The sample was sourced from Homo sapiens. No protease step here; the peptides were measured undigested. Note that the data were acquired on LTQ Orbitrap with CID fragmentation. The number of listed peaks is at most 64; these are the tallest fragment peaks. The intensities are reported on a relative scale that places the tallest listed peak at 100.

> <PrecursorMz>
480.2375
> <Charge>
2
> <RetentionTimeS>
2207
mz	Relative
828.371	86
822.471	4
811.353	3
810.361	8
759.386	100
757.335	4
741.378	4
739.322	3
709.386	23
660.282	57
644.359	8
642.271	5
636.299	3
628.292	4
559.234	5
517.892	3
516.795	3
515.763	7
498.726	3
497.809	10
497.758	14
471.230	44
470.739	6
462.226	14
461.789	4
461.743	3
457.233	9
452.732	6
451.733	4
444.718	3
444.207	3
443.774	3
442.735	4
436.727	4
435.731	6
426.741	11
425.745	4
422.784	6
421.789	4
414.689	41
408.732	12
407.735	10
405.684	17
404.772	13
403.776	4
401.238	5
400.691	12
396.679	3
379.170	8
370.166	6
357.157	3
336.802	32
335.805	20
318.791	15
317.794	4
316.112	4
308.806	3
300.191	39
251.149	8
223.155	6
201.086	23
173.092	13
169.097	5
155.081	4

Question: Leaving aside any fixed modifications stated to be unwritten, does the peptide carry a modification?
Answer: None.

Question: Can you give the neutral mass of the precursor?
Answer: 958.460 Da, found by subtracting 1.00728 from the m/z and multiplying the difference by 2.

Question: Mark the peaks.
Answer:
  169.097 int PA
  173.092 a2+
  201.086 b2+
  300.191 y3+
  316.112 b3+
  370.166 b7-H2O++
  379.170 b7++
  401.238 y4+
  405.684 b8-H2O++
  414.689 b8++
  444.207 b4+
  444.718 y8++
  471.230 precursor-H2O++
  559.234 b5+
  642.271 b6-H2O+
  644.359 y6+
  660.282 b6+
  739.322 b7-H2O+
  741.378 y7-H2O+
  757.335 b7+
  759.386 y7+
  810.361 b8-H2O+
  828.371 b8+

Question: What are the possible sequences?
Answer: AEDKDTPAL
Probability correct: 99%
Not ruled out: none

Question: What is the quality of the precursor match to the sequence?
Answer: The error is -0.3 ppm, given a calculated m/z of 480.2376.

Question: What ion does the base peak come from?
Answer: Ion: y7+. m/z: 759.386. Corresponds to the last 7 residues (DKDTPAL), charge 1+.